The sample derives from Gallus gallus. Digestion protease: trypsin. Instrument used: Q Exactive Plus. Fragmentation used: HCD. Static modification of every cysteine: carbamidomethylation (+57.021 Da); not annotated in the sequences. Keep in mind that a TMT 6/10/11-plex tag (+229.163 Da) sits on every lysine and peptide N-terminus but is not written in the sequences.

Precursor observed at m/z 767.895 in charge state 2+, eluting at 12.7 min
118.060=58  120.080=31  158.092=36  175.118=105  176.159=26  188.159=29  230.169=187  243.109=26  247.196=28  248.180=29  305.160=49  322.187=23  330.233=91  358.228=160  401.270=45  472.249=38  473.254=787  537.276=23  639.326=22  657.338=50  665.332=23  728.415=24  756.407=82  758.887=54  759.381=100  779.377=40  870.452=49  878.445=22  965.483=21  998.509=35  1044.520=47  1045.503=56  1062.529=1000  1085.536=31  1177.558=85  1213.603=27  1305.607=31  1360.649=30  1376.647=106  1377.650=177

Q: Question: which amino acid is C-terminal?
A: The residue is arginine (R).

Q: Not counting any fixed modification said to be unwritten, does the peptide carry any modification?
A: No, none to report.

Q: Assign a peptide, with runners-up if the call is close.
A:
1. QDPSVNQSQFR: 99%

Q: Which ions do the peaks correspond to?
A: y1 (175.118) | y2 (322.187) | y4 (537.276) | y5 (665.332) | y6 (779.377) | y7 (878.445) | y8 (965.483) | y9 (1062.529) | y10 (1177.558) | b1 (358.228) | b2 (473.254) | b4 (657.338) | b5 (756.407) | b6 (870.452) | b7 (998.509) | b8 (1085.536) | b9 (1213.603) | y1-NH3 (158.092) | y2-NH3 (305.160) | y9-H2O (1044.520) | y9-NH3 (1045.503) | b4-H2O (639.326) | a1 (330.233) | a5 (728.415) | p-H2O^2 (758.887) | p-NH3^2 (759.381) | int(NQ) (243.109) | Imm-F (120.080) | tag ion (230.169)

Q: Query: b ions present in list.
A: b1, b2, b4, b5, b6, b7, b8 and b9.